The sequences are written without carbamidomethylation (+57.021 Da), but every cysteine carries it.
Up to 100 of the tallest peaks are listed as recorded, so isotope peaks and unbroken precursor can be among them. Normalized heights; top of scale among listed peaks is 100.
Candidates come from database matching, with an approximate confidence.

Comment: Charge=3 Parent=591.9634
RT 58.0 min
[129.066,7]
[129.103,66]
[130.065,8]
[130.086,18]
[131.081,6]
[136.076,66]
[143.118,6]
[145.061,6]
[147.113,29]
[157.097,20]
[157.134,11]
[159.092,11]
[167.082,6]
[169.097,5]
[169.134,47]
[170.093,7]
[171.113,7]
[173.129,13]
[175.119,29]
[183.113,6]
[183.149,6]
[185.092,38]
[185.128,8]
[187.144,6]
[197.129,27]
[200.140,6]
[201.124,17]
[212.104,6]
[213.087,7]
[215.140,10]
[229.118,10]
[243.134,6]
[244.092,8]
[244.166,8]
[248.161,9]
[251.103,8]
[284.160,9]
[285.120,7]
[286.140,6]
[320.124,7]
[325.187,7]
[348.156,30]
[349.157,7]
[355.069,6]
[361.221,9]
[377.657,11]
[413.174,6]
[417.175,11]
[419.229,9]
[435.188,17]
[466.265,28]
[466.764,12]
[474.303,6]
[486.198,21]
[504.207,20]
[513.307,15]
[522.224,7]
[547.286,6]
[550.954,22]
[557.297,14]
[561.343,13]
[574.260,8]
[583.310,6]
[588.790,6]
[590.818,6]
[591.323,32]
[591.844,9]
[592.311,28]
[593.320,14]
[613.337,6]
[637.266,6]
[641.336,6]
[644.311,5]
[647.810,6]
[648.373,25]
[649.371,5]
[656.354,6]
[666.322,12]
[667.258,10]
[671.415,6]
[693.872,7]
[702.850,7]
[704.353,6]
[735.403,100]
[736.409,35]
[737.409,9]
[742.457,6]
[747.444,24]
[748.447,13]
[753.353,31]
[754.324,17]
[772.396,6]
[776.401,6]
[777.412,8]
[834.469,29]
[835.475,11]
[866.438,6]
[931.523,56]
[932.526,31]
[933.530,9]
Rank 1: [Delta:H(2)C(2)]-SAYSSYSAPVSSSLSVR
Reliability: 90%
Other possibilities: nothing close
Theoretical neutral mass: 1772.8581 Da; Precursor mass error: +5.8 ppm; Measured neutral mass: 1772.868 Da
Peak identities:
175.119: y1
361.221: y3
474.303: y4
561.343: y5
648.373: y6
735.403: y7
834.469: y8
931.523: y9
466.265: y9++
185.092: b2
348.156: b3
435.188: b4
522.224: b5
167.082: b2-H2O
417.175: b4-H2O
504.207: b5-H2O
157.097: a2
284.160: internal PVS
136.076: immonium Y
349.157: b3 isotope
466.764: y9++ isotope
649.371: y6 isotope
736.409: y7 isotope
737.409: y7 2nd isotope
835.475: y8 isotope
932.526: y9 isotope
933.530: y9 2nd isotope

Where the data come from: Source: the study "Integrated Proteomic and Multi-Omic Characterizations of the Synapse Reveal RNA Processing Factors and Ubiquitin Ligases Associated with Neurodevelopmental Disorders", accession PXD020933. Organisms in this study: Homo sapiens and Mus musculus. Conditions of this sample: strain: hiPSC-derived induced neurons; material: induced neurons; time: 3 weeks; extract: postsynaptic density fraction. Enzyme used for proteolysis: trypsin. Note that the data were acquired on Q Exactive with HCD fragmentation.